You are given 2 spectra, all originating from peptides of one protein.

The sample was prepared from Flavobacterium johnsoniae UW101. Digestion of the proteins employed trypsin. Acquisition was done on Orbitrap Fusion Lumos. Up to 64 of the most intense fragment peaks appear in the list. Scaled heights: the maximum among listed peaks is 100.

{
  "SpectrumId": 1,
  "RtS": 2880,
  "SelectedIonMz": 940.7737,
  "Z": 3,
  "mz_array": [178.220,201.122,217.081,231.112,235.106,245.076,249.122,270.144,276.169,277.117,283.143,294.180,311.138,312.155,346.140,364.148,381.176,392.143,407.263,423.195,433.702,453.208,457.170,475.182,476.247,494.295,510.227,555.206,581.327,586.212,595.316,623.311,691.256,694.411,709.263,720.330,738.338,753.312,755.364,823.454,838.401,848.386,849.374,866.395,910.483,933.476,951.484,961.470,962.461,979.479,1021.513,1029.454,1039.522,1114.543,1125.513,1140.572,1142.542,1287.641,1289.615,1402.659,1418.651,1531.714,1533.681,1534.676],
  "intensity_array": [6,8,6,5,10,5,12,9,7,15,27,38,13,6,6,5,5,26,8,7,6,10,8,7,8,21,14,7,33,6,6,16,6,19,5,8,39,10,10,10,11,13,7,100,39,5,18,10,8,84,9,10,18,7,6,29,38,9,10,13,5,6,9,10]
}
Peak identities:
* 201.122 = b2
* 217.081 = int(ES)
* 231.112 = int(FT-H2O)
* 245.076 = int(ED)
* 249.122 = int(FT)
* 276.169 = y2-H2O
* 277.117 = int(FE)
* 283.143 = int(YF-CO)
* 294.180 = y2
* 311.138 = int(YF)
* 312.155 = b6++
* 346.140 = int(DFT-H2O)
* 364.148 = int(DFT)
* 392.143 = int(FED)
* 407.263 = y3
* 423.195 = int(DHGL)
* 433.702 = b8++
* 453.208 = b4
* 494.295 = y4
* 510.227 = b5
* 555.206 = int(YFED)
* 581.327 = y5
* 595.316 = a6
* 623.311 = b6
* 694.411 = y6
* 720.330 = b7-H2O
* 738.338 = b7
* 823.454 = y7
* 838.401 = a8
* 848.386 = b8-H2O
* 849.374 = b8-NH3
* 866.395 = b8
* 910.483 = y8
* 951.484 = a9
* 961.470 = b9-H2O
* 962.461 = b9-NH3
* 979.479 = b9
* 1021.513 = y9-H2O
* 1039.522 = y9
* 1114.543 = a10
* 1125.513 = b10-NH3
* 1140.572 = y10
* 1142.542 = b10
* 1287.641 = y11
* 1289.615 = b11
* 1402.659 = y12
* 1418.651 = b12
* 1531.714 = y13
* 1533.681 = b13
* 1534.676 = b13 isotope
Candidates:
* LSDHGLDQIYFEDFTESEISSIFK | 0.99

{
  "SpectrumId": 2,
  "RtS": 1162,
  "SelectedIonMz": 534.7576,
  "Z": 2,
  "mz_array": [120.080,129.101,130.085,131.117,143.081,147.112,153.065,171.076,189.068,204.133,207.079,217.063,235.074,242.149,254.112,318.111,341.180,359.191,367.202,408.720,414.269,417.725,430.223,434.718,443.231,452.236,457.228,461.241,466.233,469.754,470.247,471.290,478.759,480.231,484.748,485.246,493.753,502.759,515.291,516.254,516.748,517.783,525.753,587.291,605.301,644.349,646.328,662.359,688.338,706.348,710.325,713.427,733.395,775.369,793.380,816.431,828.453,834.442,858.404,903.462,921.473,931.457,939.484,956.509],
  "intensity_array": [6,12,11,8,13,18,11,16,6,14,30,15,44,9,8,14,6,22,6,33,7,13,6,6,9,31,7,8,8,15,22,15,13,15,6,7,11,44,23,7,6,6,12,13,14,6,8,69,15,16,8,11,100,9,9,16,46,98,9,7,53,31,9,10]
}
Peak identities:
* 120.080 = F immonium
* 129.101 = y1-H2O
* 130.085 = y1-NH3
* 147.112 = y1
* 171.076 = b2-CH4SO
* 207.079 = a2
* 217.063 = b2-H2O
* 235.074 = b2
* 318.111 = b3-H2O
* 341.180 = y3-H2O
* 359.191 = y3
* 367.202 = y6++
* 408.720 = y7-H2O++
* 417.725 = y7++
* 452.236 = y8-H2O++
* 461.241 = y8++
* 502.759 = parent-CH4SO++
* 515.291 = y4
* 516.254 = int(FRPD)
* 525.753 = parent-H2O++
* 644.349 = y5-H2O
* 646.328 = b6-CH4SO
* 662.359 = y5
* 710.325 = b6
* 733.395 = y6
* 816.431 = y7-H2O
* 834.442 = y7
* 858.404 = b8-CH4SO
* 903.462 = y8-H2O
* 921.473 = y8
Candidates:
* M(ox)STAFRPDK | 0.99
Another precursor seems to contribute: IQDNKGPLGK/2 at m/z 535.30, with y2 204.133, b2 242.149, y4 414.269, y5 471.290, y7 713.427, y8 828.453, y9 956.509

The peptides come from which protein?
Uronate isomerase (uxaC, A5FC03).

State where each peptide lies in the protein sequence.
MSTAFRPDK (180-188), LSDHGLDQIYFEDFTESEISSIFK (236-259).

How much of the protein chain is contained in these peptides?
33 of the 467 residues, or 7%.